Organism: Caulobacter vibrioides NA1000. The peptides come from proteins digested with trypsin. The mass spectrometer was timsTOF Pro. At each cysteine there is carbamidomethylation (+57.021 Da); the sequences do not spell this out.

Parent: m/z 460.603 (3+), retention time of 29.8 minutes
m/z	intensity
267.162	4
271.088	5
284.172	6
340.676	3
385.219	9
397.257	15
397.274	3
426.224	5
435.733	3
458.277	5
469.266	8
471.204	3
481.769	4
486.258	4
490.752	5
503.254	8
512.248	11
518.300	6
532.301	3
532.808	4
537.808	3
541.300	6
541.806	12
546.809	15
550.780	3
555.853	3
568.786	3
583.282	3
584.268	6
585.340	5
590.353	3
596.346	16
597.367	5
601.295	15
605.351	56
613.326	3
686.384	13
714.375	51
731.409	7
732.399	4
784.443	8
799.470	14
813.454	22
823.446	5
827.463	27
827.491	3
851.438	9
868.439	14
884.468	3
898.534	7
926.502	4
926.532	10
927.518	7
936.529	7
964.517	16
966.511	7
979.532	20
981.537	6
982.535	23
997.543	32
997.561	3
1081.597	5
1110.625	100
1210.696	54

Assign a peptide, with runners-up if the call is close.
1. GLVLIDRSELHK (99%)

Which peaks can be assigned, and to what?
284.172 -> y2, 385.219 -> y6^2, 397.257 -> y3, 546.809 -> y9-H2O^2, 596.346 -> y10-H2O^2, 605.351 -> y10^2, 613.326 -> y5, 979.532 -> y8-H2O, 997.543 -> y8, 1110.625 -> y9

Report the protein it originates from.
Large ribosomal subunit protein uL2 (rplB, B8H4D7), residues 15 to 26.

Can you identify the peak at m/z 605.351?
You are looking at y10^2 at m/z 605.351, which corresponds to the last 10 residues (VLIDRSELHK), charge 2+.

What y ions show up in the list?
y2, y3, y5, y6, y8, y9 and y10.

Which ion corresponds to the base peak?
You are looking at y9 at m/z 1110.625, which corresponds to the last 9 residues (LIDRSELHK), charge 1+.